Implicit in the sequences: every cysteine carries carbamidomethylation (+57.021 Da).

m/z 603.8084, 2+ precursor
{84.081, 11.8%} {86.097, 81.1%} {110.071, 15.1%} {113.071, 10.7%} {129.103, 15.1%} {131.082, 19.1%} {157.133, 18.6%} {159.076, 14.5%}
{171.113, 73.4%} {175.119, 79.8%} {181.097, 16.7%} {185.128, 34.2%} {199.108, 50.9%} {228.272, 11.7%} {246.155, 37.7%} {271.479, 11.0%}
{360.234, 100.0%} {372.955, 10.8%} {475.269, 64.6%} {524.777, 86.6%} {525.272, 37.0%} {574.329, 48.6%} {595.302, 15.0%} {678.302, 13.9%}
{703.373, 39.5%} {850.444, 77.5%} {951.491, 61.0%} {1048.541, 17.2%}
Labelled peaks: 175.119: y1, 360.234: y3, 475.269: y4, 574.329: y5, 703.373: y6, 850.444: y7, 951.491: y8, 1048.541: y9, 524.777: y9^2, 159.076: b2, 131.082: a2, 595.302: prec-NH3^2, 171.113: int. TP-CO, 181.097: int. TP-H2O, 199.108: int. TP, 84.081: imm(K-NH3)
Likeliest peptide: GTPTFEVN[+0.9840]GKR (prob. 0.99)
Modifications: deamidation on N8
Explained intensity: 72%
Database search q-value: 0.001
From protein: Thiol:disulfide interchange protein dsbA (CCNA_00379, A0A0H3C562)
Residues: 171-181
Taxon: Caulobacter vibrioides
Observed mass: 1205.602 Da
Residues whose order the peaks leave open: G1-T2, G9-K10

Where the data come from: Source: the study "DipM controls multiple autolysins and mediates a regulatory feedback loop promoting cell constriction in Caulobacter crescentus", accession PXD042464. The sample under study is from Caulobacter vibrioides. Recorded for this sample: strain: NA1000 derivative; material: cells; extract: anti-FLAG co-immunoprecipitation after formaldehyde crosslinking. Protein cleavage by trypsin. Spectra were acquired by HCD fragmentation; the instrument was Q Exactive Plus.